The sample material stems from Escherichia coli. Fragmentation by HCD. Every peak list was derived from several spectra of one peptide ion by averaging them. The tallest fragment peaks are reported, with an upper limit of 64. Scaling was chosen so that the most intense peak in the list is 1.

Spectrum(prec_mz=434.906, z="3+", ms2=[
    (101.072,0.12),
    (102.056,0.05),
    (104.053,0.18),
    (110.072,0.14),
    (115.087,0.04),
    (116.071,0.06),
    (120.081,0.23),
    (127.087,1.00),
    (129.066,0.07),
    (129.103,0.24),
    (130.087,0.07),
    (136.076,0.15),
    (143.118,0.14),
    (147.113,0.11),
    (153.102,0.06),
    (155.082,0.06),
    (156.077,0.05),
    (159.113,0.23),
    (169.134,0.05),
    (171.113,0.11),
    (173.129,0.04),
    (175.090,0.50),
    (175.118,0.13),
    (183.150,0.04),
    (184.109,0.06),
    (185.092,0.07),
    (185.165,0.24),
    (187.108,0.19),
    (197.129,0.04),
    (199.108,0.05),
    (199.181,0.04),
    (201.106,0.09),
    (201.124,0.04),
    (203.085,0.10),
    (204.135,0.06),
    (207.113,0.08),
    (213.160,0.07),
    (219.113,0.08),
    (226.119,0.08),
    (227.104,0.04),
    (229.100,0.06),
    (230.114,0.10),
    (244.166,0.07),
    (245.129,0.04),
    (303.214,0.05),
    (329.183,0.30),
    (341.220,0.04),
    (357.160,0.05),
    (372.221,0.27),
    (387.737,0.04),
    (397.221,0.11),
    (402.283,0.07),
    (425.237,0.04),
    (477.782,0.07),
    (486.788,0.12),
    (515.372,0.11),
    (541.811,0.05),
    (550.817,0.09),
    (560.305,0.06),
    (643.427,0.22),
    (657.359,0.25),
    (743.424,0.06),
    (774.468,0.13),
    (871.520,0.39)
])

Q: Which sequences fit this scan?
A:
#1 AMGATPMQIVRK	0.99

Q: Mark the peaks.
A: 147.113 (y1+) | 303.214 (y2+) | 402.283 (y3+) | 515.372 (y4+) | 643.427 (y5+) | 774.468 (y6+) | 387.737 (y6++) | 871.520 (y7+) | 486.788 (y8++) | 550.817 (y10++) | 203.085 (b2+) | 129.103 (y1-H2O+) | 130.087 (y1-NH3+) | 477.782 (y8-H2O++) | 541.811 (y10-H2O++) | 175.090 (a2+) | 230.114 (int GAT) | 341.220 (int QIV) | 357.160 (int PMQ) | 101.072 (Imm-Q) | 104.053 (Imm-M)